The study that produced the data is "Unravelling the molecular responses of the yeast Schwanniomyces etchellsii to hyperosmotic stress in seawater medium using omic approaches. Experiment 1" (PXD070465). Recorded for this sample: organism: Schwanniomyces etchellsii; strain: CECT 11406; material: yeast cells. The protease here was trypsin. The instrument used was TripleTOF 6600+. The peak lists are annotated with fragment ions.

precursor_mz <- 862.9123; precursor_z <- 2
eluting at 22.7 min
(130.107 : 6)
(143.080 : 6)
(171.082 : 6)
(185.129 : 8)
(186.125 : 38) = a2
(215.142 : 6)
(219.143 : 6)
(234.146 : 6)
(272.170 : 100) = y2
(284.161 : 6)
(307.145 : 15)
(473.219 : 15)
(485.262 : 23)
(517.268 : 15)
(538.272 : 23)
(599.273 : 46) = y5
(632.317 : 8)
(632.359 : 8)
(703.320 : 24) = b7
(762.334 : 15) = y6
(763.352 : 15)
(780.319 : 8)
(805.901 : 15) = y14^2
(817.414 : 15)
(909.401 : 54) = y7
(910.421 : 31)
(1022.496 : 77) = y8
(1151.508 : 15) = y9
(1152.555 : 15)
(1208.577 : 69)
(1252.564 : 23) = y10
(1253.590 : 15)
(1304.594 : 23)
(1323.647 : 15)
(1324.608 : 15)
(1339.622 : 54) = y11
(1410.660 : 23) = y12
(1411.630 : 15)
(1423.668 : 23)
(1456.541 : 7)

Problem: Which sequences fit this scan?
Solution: NVTASTEIFYDPDPR, 0.99

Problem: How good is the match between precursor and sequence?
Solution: From the calculated m/z, 862.9099, an error of +2.7 ppm follows.

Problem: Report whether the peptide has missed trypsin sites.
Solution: None were missed.